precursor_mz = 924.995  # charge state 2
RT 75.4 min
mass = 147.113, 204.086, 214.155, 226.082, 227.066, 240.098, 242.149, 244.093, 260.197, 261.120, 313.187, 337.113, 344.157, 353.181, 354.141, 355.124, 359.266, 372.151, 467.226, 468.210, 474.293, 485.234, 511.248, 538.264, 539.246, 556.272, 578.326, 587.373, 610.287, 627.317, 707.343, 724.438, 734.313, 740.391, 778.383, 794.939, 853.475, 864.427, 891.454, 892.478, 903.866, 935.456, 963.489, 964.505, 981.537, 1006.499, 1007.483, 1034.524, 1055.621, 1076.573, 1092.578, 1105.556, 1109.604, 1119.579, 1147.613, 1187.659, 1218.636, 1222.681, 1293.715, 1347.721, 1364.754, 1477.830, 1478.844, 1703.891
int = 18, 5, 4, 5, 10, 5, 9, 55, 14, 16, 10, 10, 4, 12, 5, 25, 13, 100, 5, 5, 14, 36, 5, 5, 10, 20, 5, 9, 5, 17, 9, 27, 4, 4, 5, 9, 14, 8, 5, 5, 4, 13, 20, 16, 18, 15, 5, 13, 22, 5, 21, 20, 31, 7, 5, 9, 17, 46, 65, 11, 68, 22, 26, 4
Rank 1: DQQLAALQQEHLDVIK (99%)
Molecular formula: C80H133N23O27 | Theoretical neutral mass: 1847.9741 Da | Explained intensity: 75% | Taxon: Rattus norvegicus | Measured neutral mass: 1847.975 Da
Marked peaks:
372.151  b3
1364.754  y12
1293.715  y11
244.093  b2
1222.681  y10
485.234  b4
1109.604  y9
724.438  y6
1478.844  y13 M+1
355.124  b3-NH3
1477.830  y13
1092.578  y9-NH3
556.272  b5
981.537  y8
147.113  y1
627.317  b6
964.505  y8-NH3
474.293  y4
260.197  y2
853.475  y7
359.266  y3
1347.721  y12-NH3
539.246  b5-NH3
227.066  b2-NH3
313.187  int QLA
242.149  int QL
794.939  y14-NH3++
587.373  y5
226.082  b2-H2O
468.210  b4-NH3
610.287  b6-NH3
467.226  b4-H2O
354.141  b3-H2O
538.264  b5-H2O
214.155  int QL-CO
740.391  b7
344.157  a3

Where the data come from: Sample origin: Rattus norvegicus. Proteolysis: trypsin. Acquisition: HCD on Q Exactive.